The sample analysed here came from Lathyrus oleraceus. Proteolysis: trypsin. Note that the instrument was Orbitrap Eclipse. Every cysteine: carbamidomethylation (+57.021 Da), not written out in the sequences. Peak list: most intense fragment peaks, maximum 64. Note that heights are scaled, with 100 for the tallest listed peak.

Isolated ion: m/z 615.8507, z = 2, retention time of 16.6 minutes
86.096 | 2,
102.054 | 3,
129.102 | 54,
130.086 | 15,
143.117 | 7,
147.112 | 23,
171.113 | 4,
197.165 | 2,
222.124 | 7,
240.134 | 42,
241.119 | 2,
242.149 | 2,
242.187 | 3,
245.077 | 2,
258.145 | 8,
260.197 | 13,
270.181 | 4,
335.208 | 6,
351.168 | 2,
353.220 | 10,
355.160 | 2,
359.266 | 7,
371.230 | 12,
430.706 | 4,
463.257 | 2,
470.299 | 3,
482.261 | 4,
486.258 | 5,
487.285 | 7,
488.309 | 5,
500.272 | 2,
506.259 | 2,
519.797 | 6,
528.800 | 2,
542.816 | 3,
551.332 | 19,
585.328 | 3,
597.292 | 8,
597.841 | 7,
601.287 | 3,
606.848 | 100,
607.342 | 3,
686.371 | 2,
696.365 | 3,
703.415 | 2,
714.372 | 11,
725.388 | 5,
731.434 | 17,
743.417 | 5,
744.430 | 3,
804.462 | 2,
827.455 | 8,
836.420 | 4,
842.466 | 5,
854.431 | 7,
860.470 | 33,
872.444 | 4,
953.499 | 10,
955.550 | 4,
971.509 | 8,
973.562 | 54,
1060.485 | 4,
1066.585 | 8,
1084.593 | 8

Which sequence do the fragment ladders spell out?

The precursor appears at m/z 615.8507 with charge 2+; its neutral mass is 1229.687 Da.

y series from the C-terminal end, starting value H2O + H+ (19.018):
y1 147.112: +128.094 = K
y2 260.197: +113.085 = L/I
y3 359.266: +99.069 = V
y4 488.309: +129.043 = E
y6 731.434: +243.125 = a mass that would fit D + K, or R + S
y7 860.470: +129.036 = E
y8 973.562: +113.092 = L/I
Beyond the last y ion, up to the whole peptide (MH+): 257.13 = a mass that would fit A + W, or E + K, or R + T

The b series goes from the N-terminus, and its starting value is a proton (1.007):
b2 258.145: +257.138 = a mass that would fit E + K, or R + T
b3 371.230: +113.085 = L/I
b4 500.272: +129.042 = E
b ion 872.444: +372.172 = a gap consistent with W + W
b ion 971.509: +99.065 = V
b ion 1084.593: +113.084 = L/I
What remains between the final b ion and the whole peptide (MH+, less water)? 128.09 = K

So far the sequence reads [257.138 Da]LE[243.125 Da]EVLK, with masses in place of the unread parts. Read L as L or I.

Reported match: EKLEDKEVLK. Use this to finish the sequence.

- EK: calculated 257.138, observed 257.138
- DK: calculated 243.122, observed 243.125
Peptide mass: 1229.687 Da (calculated).

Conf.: 0.99
Ion assignments: 147.112: y1; 260.197: y2; 359.266: y3; 488.309: y4; 731.434: y6; 860.470: y7; 973.562: y8; 487.285: y8++; 551.332: y9++; 258.145: b2; 371.230: b3; 500.272: b4; 872.444: b7; 971.509: b8; 486.258: b8++; 1084.593: b9; 129.102: y1-H2O; 130.086: y1-NH3; 242.187: y2-H2O; 470.299: y4-H2O; 842.466: y7-H2O; 955.550: y8-H2O; 542.816: y9-NH3++; 240.134: b2-H2O; 241.119: b2-NH3; 353.220: b3-H2O; 482.261: b4-H2O; 597.292: b5-H2O; 725.388: b6-H2O; 854.431: b7-H2O; 953.499: b8-H2O; 1066.585: b9-H2O; 102.054: a1; 606.848: precursor-H2O++; 607.342: precursor-NH3++; 245.077: internal-ED; 86.096: immonium L/I